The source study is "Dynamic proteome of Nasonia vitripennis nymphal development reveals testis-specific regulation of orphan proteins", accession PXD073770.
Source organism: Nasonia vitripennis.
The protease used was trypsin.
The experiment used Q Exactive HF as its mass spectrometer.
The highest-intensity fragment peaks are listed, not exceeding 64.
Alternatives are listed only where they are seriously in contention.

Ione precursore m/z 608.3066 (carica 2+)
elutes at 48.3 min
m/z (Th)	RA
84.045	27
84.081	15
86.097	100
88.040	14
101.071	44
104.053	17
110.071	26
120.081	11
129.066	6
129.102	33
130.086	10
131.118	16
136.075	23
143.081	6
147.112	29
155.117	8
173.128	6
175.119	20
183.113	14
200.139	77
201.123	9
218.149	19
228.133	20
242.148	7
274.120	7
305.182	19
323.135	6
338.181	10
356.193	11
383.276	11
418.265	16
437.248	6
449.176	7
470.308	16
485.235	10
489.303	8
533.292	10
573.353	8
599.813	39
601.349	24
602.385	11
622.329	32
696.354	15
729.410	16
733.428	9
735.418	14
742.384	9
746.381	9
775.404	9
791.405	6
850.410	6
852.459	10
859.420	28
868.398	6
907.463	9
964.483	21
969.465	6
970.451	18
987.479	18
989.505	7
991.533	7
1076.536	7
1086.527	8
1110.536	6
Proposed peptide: [Gln->pyro-Glu]-QPNGSM[Oxidation]LASIAK (high, 95%)
Mods: cyclisation to pyroglutamate on the N-terminus and oxidation on M6
Molecular formula: C51H86N14O18S
Precursor mass error: +1.7 ppm
Source protein: Medium-chain specific acyl-CoA dehydrogenase, mitochondrial (100114108, A0A7M7QWU1)
Protein positions: 338-349
Protein's organism: Nasonia vitripennis
Neutral mass: 1214.599 Da
Order not fixed by the main ion series: Q1-N3, G4-M6, S9-I10
Fragment annotation:
m/z 84.045: a(1)
m/z 84.081: K-NH3 immonium
m/z 86.097: L/I immonium
m/z 101.071: Q immonium
m/z 104.053: M immonium
m/z 129.102: y(1)-H2O
m/z 130.086: y(1)-NH3
m/z 147.112: y(1)
m/z 200.139: y(2)-H2O
m/z 201.123: y(2)-NH3
m/z 218.149: y(2)
m/z 323.135: b(3)
m/z 418.265: y(4)
m/z 449.176: b(5)-H2O
m/z 489.303: y(5)
m/z 602.385: y(6)
m/z 989.505: y(10)-H2O